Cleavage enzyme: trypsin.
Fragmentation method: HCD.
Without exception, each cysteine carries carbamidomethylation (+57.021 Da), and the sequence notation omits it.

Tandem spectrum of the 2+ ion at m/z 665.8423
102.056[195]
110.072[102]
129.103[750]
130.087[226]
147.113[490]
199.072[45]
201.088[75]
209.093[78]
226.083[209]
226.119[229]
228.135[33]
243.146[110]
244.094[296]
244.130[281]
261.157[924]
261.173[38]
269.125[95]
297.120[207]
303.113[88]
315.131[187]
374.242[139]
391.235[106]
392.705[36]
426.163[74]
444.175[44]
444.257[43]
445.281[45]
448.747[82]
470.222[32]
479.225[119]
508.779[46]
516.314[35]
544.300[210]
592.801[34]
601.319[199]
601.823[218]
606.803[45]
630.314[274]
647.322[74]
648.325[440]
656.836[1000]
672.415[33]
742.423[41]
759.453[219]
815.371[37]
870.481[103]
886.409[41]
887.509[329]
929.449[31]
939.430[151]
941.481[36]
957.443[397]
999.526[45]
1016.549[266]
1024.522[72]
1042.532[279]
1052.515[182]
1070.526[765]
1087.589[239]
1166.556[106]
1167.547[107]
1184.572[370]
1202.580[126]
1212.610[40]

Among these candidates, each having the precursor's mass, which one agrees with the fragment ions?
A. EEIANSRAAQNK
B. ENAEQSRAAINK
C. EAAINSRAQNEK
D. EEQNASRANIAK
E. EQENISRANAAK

Choose B, ENAEQSRAAINK. Count the b and y ions that match: 5 for A, 23 for B, 5 for C, 9 for D and 3 for E.

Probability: 0.99
Ion assignments:
| m/z | ion |
|---|---|
| 147.113 | y1 +K |
| 261.157 | y2 +N |
| 374.242 | y3 +I |
| 445.281 | y4 +A |
| 516.314 | y5 +A |
| 672.415 | y6 +R |
| 759.453 | y7 +S |
| 887.509 | y8 +Q |
| 444.257 | y8²⁺ |
| 1016.549 | y9 +E |
| 508.779 | y9²⁺ |
| 1087.589 | y10 +A |
| 544.300 | y10²⁺ |
| 601.319 | y11²⁺ +N |
| 244.094 | b2 +EN |
| 315.131 | b3 +A |
| 444.175 | b4 +E |
| 815.371 | b7 +QSR |
| 886.409 | b8 +A |
| 957.443 | b9 +A |
| 479.225 | b9²⁺ |
| 1070.526 | b10 +I |
| 1184.572 | b11 +N |
| 129.103 | y1-H2O |
| 130.087 | y1-NH3 |
| 243.146 | y2-H2O |
| 244.130 | y2-NH3 |
| 742.423 | y7-NH3 |
| 870.481 | y8-NH3 |
| 999.526 | y9-NH3 |
| 592.801 | y11-NH3²⁺ |
| 226.083 | b2-H2O |
| 297.120 | b3-H2O |
| 426.163 | b4-H2O |
| 939.430 | b9-H2O |
| 470.222 | b9-H2O²⁺ |
| 1052.515 | b10-H2O |
| 1166.556 | b11-H2O |
| 1167.547 | b11-NH3 |
| 102.056 | a1 |
| 929.449 | a9 |
| 1042.532 | a10 |
| 656.836 | prec-H2O²⁺ |
| 201.088 | internal AE |
| 228.135 | internal IN |
| 601.823 | y11²⁺ isotope |